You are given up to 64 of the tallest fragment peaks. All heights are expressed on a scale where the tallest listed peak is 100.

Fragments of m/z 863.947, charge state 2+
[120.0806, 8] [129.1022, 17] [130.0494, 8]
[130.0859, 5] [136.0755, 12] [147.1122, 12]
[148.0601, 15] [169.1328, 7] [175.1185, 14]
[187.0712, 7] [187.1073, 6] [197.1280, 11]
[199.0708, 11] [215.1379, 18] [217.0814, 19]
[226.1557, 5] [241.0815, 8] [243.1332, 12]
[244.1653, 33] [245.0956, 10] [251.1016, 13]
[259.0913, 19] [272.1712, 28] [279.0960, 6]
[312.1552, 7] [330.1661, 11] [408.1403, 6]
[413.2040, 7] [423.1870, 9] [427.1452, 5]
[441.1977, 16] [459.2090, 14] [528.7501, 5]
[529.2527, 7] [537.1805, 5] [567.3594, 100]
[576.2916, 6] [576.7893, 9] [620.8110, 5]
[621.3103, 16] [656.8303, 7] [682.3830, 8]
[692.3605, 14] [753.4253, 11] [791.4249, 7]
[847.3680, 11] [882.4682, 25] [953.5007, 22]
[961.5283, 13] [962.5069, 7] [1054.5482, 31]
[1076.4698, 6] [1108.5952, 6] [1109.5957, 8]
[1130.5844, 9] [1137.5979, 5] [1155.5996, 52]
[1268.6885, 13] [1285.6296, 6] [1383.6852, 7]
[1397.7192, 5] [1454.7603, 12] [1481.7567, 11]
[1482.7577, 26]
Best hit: ELSEITTAEADPVVPR
Match probability: 99%
Formula: C74H123N19O28; Share of listed intensity explained: 52%; Source protein: Hamartin (Tsc1, Q9EP53); Taxon: Mus musculus; Measured neutral mass: 1725.879 Da
Peak identities: 169.1328 = int(PV-CO) | 175.1185 = y1 | 187.0712 = int(AD) | 197.1280 = int(PV) | 199.0708 = int(SE-H2O) | 215.1379 = a2 | 217.0814 = int(SE) | 243.1332 = b2 | 272.1712 = y2 | 312.1552 = b3-H2O | 330.1661 = b3 | 441.1977 = b4-H2O | 459.2090 = b4 | 567.3594 = y5 | 682.3830 = y6 | 753.4253 = y7 | 882.4682 = y8 | 953.5007 = y9 | 1054.5482 = y10 | 1137.5979 = y11-H2O | 1155.5996 = y11 | 1268.6885 = y12 | 1397.7192 = y13

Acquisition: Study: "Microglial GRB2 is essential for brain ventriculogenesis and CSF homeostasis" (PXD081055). The analysed material came from Mus musculus. Recorded for this sample: material: whole brain; genotype: microglia-specific Grb2 knockout (Cx3cr1-Cre Grb2 fl/fl); health: hydrocephalus. Digestion was done with trypsin. Instrument and fragmentation method: Q Exactive Plus, HCD.